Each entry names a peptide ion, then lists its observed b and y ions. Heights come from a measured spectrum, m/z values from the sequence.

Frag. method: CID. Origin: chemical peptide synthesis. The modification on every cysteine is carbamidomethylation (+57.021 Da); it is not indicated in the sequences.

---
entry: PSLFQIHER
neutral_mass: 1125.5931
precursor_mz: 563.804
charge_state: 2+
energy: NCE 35
masses: [1029.55,952.49,942.52,829.43,823.45,686.39,682.36,573.30,554.30,515.28,471.76,445.24,441.22,415.22,412.23,304.16,298.18,185.09,175.12]
heights: [4,11,9,22,9,8,18,3,100,16,20,5,23,4,2,10,6,3,5]
label: ["y8","b8","y7","y6","b7","b6","y5","b5","y4","y8++","y7++","b4","y3","y6++","b7++","y2","b3","b2","y1"]

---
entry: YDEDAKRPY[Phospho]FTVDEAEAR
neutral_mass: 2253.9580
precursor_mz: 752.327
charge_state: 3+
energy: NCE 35
masses: [1680.69,1377.57,1365.55,1280.52,1218.48,1046.45,1040.93,1037.49,1005.41,988.94,975.45,940.89,924.42,905.37,890.42,878.40,866.91,840.85,831.39,789.37,783.34,767.34,733.80,722.30,690.31,689.29,683.28,640.76,609.74,594.20,575.28,523.17,519.25,488.23,446.24,445.71,439.70,408.14,375.20,361.65,345.66,279.10,246.16]
heights: [1,10,3,2,1,31,6,13,30,24,8,17,38,11,24,45,30,43,33,23,24,45,68,16,75,100,14,5,7,24,39,10,2,5,13,3,5,6,3,1,2,10,22]
label: ["b13","y11","b10","y10","b9","y17++","b17++","y9","b16++","y16++","b8","b15++","y15++","b14++","y8","b7","y14++","b13++","y13++","y7","b12++","y12++","b11++","b6","y6","y11++","b10++","y10++","b9++","b5","y5","b4","y9++","b8++","y4","y8++","b7++","b3","y3","b6++","y6++","b2","y2"]

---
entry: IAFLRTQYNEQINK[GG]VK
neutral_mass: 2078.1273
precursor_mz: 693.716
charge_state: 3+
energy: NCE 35
masses: [1478.76,1477.78,1364.70,1249.65,1236.64,1107.59,1086.59,993.55,983.53,972.55,967.02,948.01,917.48,874.48,843.50,830.49,817.93,796.41,739.88,715.45,702.43,682.85,625.33,618.82,602.36,601.38,554.30,543.80,497.28,488.32,486.78,445.28,422.26,332.20,246.18,244.66]
heights: [2,2,3,1,4,5,5,9,11,7,24,100,11,22,17,14,13,2,16,28,2,15,9,17,44,10,5,7,3,8,3,1,1,4,4,1]
label: ["y11","b12","b11","y9","b10","b9","y8","b8","y15++","y7","b15++","y14++","b14++","y13++","y6","b7","y12++","b13++","y11++","y5","b6","b11++","y9++","b10++","y4","b5","b9++","y8++","b8++","y3","y7++","b4","y6++","b3","y2","y3++"]

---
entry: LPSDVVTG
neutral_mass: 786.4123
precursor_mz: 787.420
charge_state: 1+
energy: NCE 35
masses: [712.39,674.34,611.34,577.28,512.27,413.20,298.18]
heights: [23,14,100,2,44,16,2]
label: ["b7","y7","b6","y6","b5","b4","b3"]

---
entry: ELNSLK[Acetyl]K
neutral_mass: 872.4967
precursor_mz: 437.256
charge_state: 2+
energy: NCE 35
masses: [727.40,631.38,557.29,517.33,444.21,430.30,372.73,357.18,317.22,316.19,243.13,147.11]
heights: [9,81,3,97,1,87,2,4,100,52,16,42]
label: ["b6","y5","b5","y4","b4","y3","y6++","b3","y2","y5++","b2","y1"]

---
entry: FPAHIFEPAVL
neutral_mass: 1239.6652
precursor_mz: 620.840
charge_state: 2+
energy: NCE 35
masses: [1109.58,1010.51,842.42,713.38,566.31,555.29,528.30,505.76,399.26,231.17]
heights: [3,10,11,2,2,100,1,11,8,2]
label: ["b10","b9","b7","b6","b5","b10++","y5","b9++","y4","y2"]

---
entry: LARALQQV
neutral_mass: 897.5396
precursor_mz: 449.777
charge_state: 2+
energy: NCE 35
masses: [781.47,714.43,653.41,558.32,525.35,412.27,391.24,374.20,341.23,327.21,246.14,185.13]
heights: [8,6,46,4,21,3,100,12,7,5,17,4]
label: ["b7","y6","b6","y5","b5","b4","b7++","y3","b3","b6++","y2","b2"]

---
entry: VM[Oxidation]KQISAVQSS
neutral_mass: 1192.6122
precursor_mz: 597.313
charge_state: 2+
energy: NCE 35
masses: [1094.55,1001.54,947.52,873.49,819.42,774.42,703.38,691.36,616.35,578.28,547.78,544.79,503.26,501.28,491.25,474.26,437.25,420.21,387.71,375.21,352.19,321.14,247.11,193.08]
heights: [2,14,70,79,13,100,31,31,55,45,18,70,27,51,17,6,4,39,4,7,1,28,16,3]
label: ["y10","b9","y9","b8","y8","b7","b6","y7","b5","y6","y10++","b10++","b4","b9++","y5","y9++","b8++","y4","b7++","b3","b6++","y3","b2","y2"]